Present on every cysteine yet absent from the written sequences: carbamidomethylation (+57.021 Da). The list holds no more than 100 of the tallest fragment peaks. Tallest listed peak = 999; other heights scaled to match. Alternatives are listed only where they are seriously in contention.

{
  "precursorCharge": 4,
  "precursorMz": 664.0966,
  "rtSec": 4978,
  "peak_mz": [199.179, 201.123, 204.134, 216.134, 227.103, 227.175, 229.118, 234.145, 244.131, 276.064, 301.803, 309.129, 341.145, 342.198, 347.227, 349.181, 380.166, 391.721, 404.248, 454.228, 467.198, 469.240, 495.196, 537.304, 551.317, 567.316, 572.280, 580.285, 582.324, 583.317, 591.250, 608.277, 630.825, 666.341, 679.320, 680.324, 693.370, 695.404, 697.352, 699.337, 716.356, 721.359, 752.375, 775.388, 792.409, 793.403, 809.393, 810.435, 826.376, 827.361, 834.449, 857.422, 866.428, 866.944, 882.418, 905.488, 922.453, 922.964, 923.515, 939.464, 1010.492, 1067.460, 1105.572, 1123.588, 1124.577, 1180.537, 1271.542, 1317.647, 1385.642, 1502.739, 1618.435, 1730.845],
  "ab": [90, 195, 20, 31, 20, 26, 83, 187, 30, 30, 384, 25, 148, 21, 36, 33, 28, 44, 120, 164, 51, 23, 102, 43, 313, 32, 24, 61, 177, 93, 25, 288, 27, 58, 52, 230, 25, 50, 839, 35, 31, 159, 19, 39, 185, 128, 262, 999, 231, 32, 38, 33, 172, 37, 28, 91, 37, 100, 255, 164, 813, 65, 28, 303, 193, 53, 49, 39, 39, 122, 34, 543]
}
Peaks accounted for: 234.145 (y2 +SK) | 347.227 (y3 +L) | 404.248 (y4 +G) | 551.317 (y5 +F) | 666.341 (y6 +D) | 826.376 (y7 +C) | 939.464 (y8 +L) | 1010.492 (y9 +A) | 1123.588 (y10 +I) | 630.825 (y11++ +H) | 1317.647 (y12 +G) | 716.356 (y13++ +N) | 1502.739 (y14 +A) | 809.393 (y15++ +D) | 1730.845 (y16 +L) | 229.118 (b2 +DL) | 583.317 (b5 +KPE) | 697.352 (b6 +N) | 349.181 (b6++) | 810.435 (b7 +I) | 923.515 (b8 +L) | 216.134 (y2-H2O) | 1105.572 (y10-H2O) | 857.422 (y16-NH3++) | 680.324 (b6-NH3) | 793.403 (b7-NH3) | 567.316 (b10-H2O++) | 905.488 (b17-H2O++) | 201.123 (a2) | 199.179 (int(IL-CO)) | 227.103 (int(PE)) | 227.175 (int(IL)) | 276.064 (int(CD)) | 309.129 (int(NGH)) | 341.145 (int(PEN)) | 380.166 (int(ANGH)) | 454.228 (int(PENI)) | 469.240 (int(KPEN))
Rank 1: DLKPENILLDANGHIALCDFGLSK
Conf.: 0.99
Precursor error: -0.3 ppm
Bonds covered: 19 of 23
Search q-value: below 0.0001
From protein: non-specific serine/threonine protein kinase (SMACR_02921, A0A8S8ZXD3)
Location: 425-448

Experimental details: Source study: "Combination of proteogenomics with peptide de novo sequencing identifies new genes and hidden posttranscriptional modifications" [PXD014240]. The biological source of the sample is Sordaria macrospora. Conditions of this sample: strain: R19027 (wild type); genotype: wild type; genome: PRJNA391581; material: mycelium; time: 7 days; medium: BMM liquid medium; method: trypsin digestion, pH 8. The proteins were cleaved with trypsin.